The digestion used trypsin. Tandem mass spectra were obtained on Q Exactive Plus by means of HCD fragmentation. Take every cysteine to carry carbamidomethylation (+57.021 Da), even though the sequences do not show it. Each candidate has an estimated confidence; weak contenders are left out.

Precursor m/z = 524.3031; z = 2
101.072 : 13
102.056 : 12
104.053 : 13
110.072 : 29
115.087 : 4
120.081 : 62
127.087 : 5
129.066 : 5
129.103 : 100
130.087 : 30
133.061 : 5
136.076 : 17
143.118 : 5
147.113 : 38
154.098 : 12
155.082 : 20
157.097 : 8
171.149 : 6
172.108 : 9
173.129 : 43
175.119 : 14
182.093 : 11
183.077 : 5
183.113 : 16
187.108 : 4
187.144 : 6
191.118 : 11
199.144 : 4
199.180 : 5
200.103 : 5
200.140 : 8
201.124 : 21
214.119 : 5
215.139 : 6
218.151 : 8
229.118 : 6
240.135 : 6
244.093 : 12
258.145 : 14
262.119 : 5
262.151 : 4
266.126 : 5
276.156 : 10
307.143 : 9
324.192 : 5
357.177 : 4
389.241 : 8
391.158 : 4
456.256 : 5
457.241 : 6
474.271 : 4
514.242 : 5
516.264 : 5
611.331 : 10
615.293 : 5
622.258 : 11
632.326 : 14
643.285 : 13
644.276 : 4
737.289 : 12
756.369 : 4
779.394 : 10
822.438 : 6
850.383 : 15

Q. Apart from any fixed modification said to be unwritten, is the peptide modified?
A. Yes, cyclisation to pyroglutamate on the N-terminus.

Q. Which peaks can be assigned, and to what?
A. 101.072 (immonium Q), 110.072 (immonium H), 129.103 (y1-H2O), 130.087 (y1-NH3), 147.113 (y1), 183.113 (a2), 200.140 (y2-H2O), 201.124 (y2-NH3), 218.151 (y2), 324.192 (b3), 456.256 (y4-H2O), 457.241 (y4-NH3), 474.271 (y4), 611.331 (y5)

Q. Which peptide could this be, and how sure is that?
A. (-17.03)-QVLLHQQAK [confident, 99%]

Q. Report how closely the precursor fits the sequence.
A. A theoretical m/z of 524.3009 puts the error at +4.2 ppm.

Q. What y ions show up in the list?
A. y1, y2, y4 and y5.

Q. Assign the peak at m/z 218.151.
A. m/z 218.151 is y2: the last 2 residues (AK), charge 1+.